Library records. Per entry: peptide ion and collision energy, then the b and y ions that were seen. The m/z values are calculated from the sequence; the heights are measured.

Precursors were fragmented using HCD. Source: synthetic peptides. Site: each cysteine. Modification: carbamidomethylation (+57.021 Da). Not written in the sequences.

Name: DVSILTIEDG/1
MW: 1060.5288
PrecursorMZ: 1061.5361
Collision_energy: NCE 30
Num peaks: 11
191.066 2 y2
215.103 49 b2
302.135 100 b3
320.109 26 y3
415.219 92 b4
433.193 11 y4
528.303 43 b5
534.241 11 y5
629.350 34 b6
647.325 6 y6
742.435 4 b7

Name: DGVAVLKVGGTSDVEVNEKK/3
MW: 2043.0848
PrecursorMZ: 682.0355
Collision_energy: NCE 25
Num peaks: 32
147.113 5 y1
173.056 6 b2
272.124 38 b3
275.208 7 y2
343.161 27 b4
423.240 6 y7²⁺
442.230 12 b5
480.753 1 y8²⁺
518.293 5 y4
524.269 8 y9²⁺
555.314 5 b6
600.317 4 b13²⁺
603.304 2 y11²⁺
617.362 8 y5
631.815 3 y12²⁺
681.349 9 y13²⁺
714.372 2 b15²⁺
745.396 15 y14²⁺
746.404 23 y6
782.477 2 b8
801.938 48 y15²⁺
839.499 2 b9
845.473 8 y7
851.473 36 y16²⁺
885.449 3 b18²⁺
886.991 100 y17²⁺
936.525 3 y18²⁺
960.500 4 y8
1047.532 5 y9
1199.627 3 b13
1262.622 4 y12
1361.691 2 y13

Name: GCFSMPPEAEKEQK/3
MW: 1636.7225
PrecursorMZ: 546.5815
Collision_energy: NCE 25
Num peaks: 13
147.113 2 y1
218.059 30 b2
275.171 2 y2
365.128 4 b3
452.160 1 b4
479.746 3 y8²⁺
528.272 100 y9²⁺
593.792 14 y10²⁺
637.308 23 y11²⁺
710.842 58 y12²⁺
732.389 2 y6
958.484 7 y8
1055.537 9 y9

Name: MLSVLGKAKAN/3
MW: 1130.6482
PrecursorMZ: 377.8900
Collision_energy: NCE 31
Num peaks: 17
133.061 24 y1
204.098 9 y2
245.132 9 b2
266.166 8 y5²⁺
294.677 14 y6²⁺
332.193 22 y3
351.219 54 y7²⁺
365.220 3 b7²⁺
400.753 27 y8²⁺
403.230 39 y4
444.269 66 y9²⁺
500.811 27 y10²⁺
531.325 15 y5
588.346 100 y6
701.430 76 y7
800.499 10 y8
887.531 8 y9

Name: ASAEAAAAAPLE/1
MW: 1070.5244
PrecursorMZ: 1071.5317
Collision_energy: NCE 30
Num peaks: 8
358.197 74 y3
359.156 22 b4
429.234 24 y4
430.193 38 b5
501.230 53 b6
572.267 100 b7
643.305 80 b8
714.342 17 b9

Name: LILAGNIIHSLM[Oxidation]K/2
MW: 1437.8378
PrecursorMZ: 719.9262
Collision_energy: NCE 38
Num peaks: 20
147.113 7 y1
227.175 100 b2
294.148 18 y2
340.259 17 b3
407.232 5 y3
411.297 2 b4
429.249 2 y7²⁺
494.264 17 y4
514.781 3 y9²⁺
550.300 9 y10²⁺
582.361 5 b6
606.842 4 y11²⁺
631.323 30 y5
695.445 2 b7
744.407 17 y6
857.491 4 y7
971.534 3 y8
1028.556 15 y9
1099.593 15 y10
1212.677 10 y11

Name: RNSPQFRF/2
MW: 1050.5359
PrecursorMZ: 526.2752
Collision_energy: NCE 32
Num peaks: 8
166.086 100 y1
358.183 33 b3
443.736 100 b7²⁺
583.295 100 b5
694.367 33 y5
730.363 33 b6
781.399 33 y6
895.442 67 y7

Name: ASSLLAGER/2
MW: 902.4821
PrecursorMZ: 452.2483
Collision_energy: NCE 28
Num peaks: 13
159.076 22 b2
175.119 7 y1
246.108 6 b3
273.156 5 y5²⁺
329.698 2 y6²⁺
359.193 7 b4
361.183 28 y3
432.220 82 y4
472.277 4 b5
545.304 100 y5
658.388 30 y6
745.420 63 y7
832.452 10 y8

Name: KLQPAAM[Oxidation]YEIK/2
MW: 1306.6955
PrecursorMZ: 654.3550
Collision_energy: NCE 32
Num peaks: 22
147.113 25 y1
242.186 19 b2
260.197 30 y2
370.245 50 b3
378.707 7 b7²⁺
389.239 4 y3
421.210 2 y7²⁺
469.736 8 y8²⁺
524.760 29 b9²⁺
538.335 2 b5
552.303 13 y4
609.372 7 b6
699.338 9 y5
756.407 10 b7
770.375 10 y6
841.412 9 y7
919.471 5 b8
938.465 100 y8
1048.513 20 b9
1066.524 9 y9
1161.597 4 b10
1179.608 11 y10

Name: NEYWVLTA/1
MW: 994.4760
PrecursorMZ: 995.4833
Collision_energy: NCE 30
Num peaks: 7
191.103 1 y2
244.093 37 b2
304.187 2 y3
407.156 100 b3
593.235 33 b4
692.304 22 b5
805.388 5 b6

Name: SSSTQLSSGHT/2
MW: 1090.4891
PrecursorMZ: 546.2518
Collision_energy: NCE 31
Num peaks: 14
120.066 16 y1
175.071 41 b2
257.124 14 y2
314.146 8 y3
365.180 7 y7²⁺
401.178 33 y4
415.704 11 y8²⁺
459.220 6 y9²⁺
488.210 100 y5
491.210 8 b5
601.294 83 y6
729.353 39 y7
830.400 31 y8
917.432 46 y9

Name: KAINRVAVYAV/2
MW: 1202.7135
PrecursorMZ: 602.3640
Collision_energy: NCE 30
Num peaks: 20
118.086 21 y1
189.123 50 y2
200.139 12 b2
313.223 3 b3
352.187 21 y3
377.240 16 b7²⁺
426.774 55 b8²⁺
427.266 25 b4
451.255 5 y4
508.306 89 b9²⁺
543.825 100 b10²⁺
583.367 6 b5
682.436 5 b6
753.473 19 b7
852.541 59 b8
891.505 13 y8
1004.589 22 y9
1015.605 31 b9
1075.626 32 y10
1086.642 12 b10

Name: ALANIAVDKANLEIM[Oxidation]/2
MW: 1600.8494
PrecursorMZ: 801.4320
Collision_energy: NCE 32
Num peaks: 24
166.053 100 y1
185.128 55 b2
256.166 24 b3
279.137 89 y2
370.208 65 b4
408.180 4 y3
483.293 38 b5
521.264 5 y4
541.304 5 b11²⁺
554.330 15 b6
597.846 2 b12²⁺
653.398 5 b7
768.425 5 b8
834.439 7 y7
949.466 15 y8
967.557 9 b10
1048.534 20 y9
1081.600 11 b11
1119.571 47 y10
1194.684 5 b12
1232.656 7 y11
1323.727 13 b13
1346.698 4 y12
1417.736 2 y13